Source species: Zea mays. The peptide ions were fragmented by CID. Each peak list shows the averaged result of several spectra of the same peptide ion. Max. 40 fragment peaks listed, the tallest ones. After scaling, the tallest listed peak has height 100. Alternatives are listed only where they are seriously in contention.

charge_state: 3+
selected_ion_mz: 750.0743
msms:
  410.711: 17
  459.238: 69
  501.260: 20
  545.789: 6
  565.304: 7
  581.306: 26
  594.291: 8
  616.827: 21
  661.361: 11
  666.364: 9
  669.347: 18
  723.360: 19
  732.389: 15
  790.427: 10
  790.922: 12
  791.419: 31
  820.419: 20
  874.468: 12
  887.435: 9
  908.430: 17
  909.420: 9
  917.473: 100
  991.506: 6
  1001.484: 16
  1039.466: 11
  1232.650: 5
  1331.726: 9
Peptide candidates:
* ASLTQPAPPQVAAVPPPAPPDAR: 0.90
Order not shown by the fragments: A1-Q5, P6-A7, P8-Q10, V11-A13, P17-R23
Annotated peaks:
y7: 723.36
y8: 820.42
y8^2: 410.71
y9: 917.47
y9^2: 459.24
y16^2: 790.43
y18^2: 874.47
b5: 501.26
b7: 669.35
b10: 991.51
b13: 1232.65
b14: 1331.73
y16^2 M+1: 790.92